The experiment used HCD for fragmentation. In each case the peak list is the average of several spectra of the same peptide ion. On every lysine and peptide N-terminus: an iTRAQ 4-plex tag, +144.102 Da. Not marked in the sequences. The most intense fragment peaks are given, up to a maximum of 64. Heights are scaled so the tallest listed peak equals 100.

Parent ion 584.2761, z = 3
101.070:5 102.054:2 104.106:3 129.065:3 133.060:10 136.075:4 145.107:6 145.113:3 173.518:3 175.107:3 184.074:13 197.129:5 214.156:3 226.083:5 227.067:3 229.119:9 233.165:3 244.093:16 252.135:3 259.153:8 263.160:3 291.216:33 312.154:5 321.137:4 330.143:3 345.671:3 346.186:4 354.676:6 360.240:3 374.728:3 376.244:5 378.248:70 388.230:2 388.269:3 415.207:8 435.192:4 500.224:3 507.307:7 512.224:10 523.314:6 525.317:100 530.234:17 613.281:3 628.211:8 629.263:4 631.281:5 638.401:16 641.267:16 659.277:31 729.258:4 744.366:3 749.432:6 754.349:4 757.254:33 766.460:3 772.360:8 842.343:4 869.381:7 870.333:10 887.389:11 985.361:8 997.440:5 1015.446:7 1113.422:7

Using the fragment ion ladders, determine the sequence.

A neutral mass of 1749.806 Da follows from the precursor at m/z 584.2761 with charge 3+.

y ladder, read from the C-terminal end, beginning with water plus a proton (19.018):
y1 291.216: +272.198 = K(+144.10)
y2 378.248: +87.032 = S
y3 525.317: +147.069 = F
y4 638.401: +113.084 = L/I
y5 766.460: +128.059 = Q
MH+ - last y ion: 984.35 = a gap that this step does not resolve

b series, N-terminal residue first, counted from a proton (1.007):
b1 259.153: +258.146 = N with the terminal +144.10
b2 346.186: +87.033 = S
b 628.211: +282.025 = a gap that this step does not resolve
b 757.254: +129.043 = E
b 870.333: +113.079 = L/I
b 985.361: +115.028 = D
b 1113.422: +128.061 = Q

These singly charged ions give only part of the sequence: NS[gap 282.025]ELDQLFSK. L stands for leucine or isoleucine, which have the same mass.

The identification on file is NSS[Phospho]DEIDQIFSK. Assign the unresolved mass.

S[Phospho]D weighs 282.025, for the gap of 282.025.
Whole peptide: calculated 1749.807 Da, measured 1749.806.

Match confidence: fairly confident
Also possible: NS[Phospho]SDEIDQIFSK (doubtful)
Assigned peaks (top candidate):
ion	m/z
y3	525.317
y2	378.248
y1	291.216
b5	757.254
b5-H3PO4	659.277
b4-H3PO4	530.234
y4	638.401
int(DQ)	244.093
b7-H3PO4	887.389
b6	870.333
int(ID)	229.119
b1	259.153
b6-H3PO4	772.360
b4	628.211
b3-H3PO4	415.207
b7	985.361
y3-H2O	507.307
b8-H3PO4	1015.446
b8	1113.422
intact tag	145.107
y5-NH3	749.432
imm(Q)	101.070
a6	842.343
b2	346.186
a5	729.258
y3²⁺	263.160
y2-H2O	360.240
y5-H2O²⁺	374.728
y5	766.460
imm(E)	102.054